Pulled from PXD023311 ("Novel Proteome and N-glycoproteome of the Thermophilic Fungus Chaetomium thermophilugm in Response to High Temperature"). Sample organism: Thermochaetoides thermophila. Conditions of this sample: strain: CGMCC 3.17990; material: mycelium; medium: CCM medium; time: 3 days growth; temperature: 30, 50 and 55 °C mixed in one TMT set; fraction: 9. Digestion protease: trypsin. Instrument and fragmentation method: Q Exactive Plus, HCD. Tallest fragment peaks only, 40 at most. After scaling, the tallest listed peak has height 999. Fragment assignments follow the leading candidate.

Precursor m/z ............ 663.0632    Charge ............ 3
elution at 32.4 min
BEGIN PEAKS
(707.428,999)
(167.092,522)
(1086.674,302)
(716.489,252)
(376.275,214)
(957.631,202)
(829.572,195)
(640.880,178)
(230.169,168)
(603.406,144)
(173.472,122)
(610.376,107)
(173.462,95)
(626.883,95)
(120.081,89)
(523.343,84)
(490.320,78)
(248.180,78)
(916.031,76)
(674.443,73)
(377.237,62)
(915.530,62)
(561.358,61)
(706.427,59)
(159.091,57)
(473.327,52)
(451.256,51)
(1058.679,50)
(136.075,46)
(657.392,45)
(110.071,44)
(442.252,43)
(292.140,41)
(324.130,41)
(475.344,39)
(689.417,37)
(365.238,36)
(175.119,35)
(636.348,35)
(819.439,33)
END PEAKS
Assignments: Imm-H 110.07, Imm-F 120.08, whole tag 230.17, internal-H[Carbamidomethyl]P 292.14, internal-EH[Carbamidomethyl] 324.13, y1 376.28, b1 377.24, y5-H2O++ 442.25, y5++ 451.26, b2 490.32, y2 523.34, b3 603.41, y3 610.38, y8++ 636.35, b8++ 640.88, precursor-NH3+++ 657.39, y4-H2O 689.42, y4 707.43, b4 716.49, b5 829.57, b6 957.63, a7 1058.68, b7 1086.67
Top candidate: [TMT6plex]-FILLLQEH[Carbamidomethyl]PSFK[TMT6plex]
Confidence: 90%
Modified residues: a TMT 6/10/11-plex tag on the N-terminus, carbamidomethylation on H8 and a TMT 6/10/11-plex tag on K12; Chemical formula: C90[13C]8H153N19[15N]2O22; Calculated mass: 1986.1708 Da; Share of listed intensity explained: 69%; Cleavages seen: 11 of 11; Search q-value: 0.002; Protein's organism: Chaetomium thermophilum; Observed mass: 1986.168 Da; Order taken from the database: none